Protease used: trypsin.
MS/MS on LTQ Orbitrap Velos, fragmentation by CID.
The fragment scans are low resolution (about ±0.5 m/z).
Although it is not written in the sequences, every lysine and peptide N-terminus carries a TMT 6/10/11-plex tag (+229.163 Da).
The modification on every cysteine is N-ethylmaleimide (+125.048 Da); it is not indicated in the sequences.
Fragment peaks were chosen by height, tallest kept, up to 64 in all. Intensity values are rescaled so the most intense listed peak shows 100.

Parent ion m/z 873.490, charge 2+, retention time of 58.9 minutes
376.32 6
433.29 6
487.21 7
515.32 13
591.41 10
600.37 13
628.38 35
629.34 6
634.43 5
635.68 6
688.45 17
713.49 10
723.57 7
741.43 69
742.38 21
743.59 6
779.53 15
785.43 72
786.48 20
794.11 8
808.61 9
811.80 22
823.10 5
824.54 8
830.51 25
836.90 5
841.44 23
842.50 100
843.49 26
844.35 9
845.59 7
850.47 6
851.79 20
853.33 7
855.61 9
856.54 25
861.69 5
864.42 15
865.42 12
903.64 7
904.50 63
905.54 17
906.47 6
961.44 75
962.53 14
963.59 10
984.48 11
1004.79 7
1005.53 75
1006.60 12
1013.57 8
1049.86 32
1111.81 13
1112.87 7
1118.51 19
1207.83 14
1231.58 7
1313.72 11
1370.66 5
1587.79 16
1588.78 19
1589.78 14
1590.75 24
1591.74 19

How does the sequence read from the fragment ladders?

Neutral precursor mass: 1744.965 Da, from m/z 873.490 at charge 2+.

We read the y series from the C-terminus, starting from water plus a proton (19.018):
y1 376.32: +357.30 = K(+229.16)
y2 433.29: +56.97 = G
y4 591.41: +158.12 = possibly A + S, or G + T (order not shown)
y5 688.45: +97.04 = P
y6 785.43: +96.98 = P
y7 842.50: +57.07 = G
y8 1005.53: +163.03 = Y
y9 1118.51: +112.98 = L/I
Delta mass, final y ion to intact peptide (MH+): 627.46 = a stretch of undetermined residues

The b ladder begins at 1.007 (a proton) and is read from the N-terminus:
b2 515.32: +514.31 = possibly C(+125.05) + G, or E + R, or V + W, after taking off the terminal +229.16 (order not shown)
b3 628.38: +113.06 = L/I
b4 741.43: +113.05 = L/I
b5 904.50: +163.07 = Y
b6 961.44: +56.94 = G
b 1313.72: +352.28 = a stretch of undetermined residues
b 1370.66: +56.94 = G
(MH+ - H2O) less the final b ion: 357.30 = K(+229.16)

What the steps support is [514.31]LLYGPP[158.12]GK; they leave the rest open. I and L are not distinguished.

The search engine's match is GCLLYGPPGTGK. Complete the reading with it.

(+229.16)-GC(+125.05) weighs 514.241, for the gap of 514.31.
GT weighs 158.069, for the gap of 158.12.
The whole peptide comes to 1744.959 Da, against 1744.965 measured.

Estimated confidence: 99%
Peaks accounted for: 376.32 is y1+ | 433.29 is y2+ | 487.21 is a2+ | 515.32 is b2+ | 591.41 is y4+ | 600.37 is a3+ | 628.38 is b3+ | 629.34 is b3+ isotope | 688.45 is y5+ | 713.49 is a4+ | 723.57 is b4-H2O+ | 741.43 is b4+ | 742.38 is b4+ isotope | 785.43 is y6+ | 786.48 is y6+ isotope | 824.54 is y7-H2O+ | 842.50 is y7+ | 843.49 is y7+ isotope | 864.42 is parent-H2O++ | 904.50 is b5+ | 905.54 is b5+ isotope | 961.44 is b6+ | 962.53 is b6+ isotope | 1005.53 is y8+ | 1006.60 is y8+ isotope | 1118.51 is y9+ | 1313.72 is b10+ | 1370.66 is b11+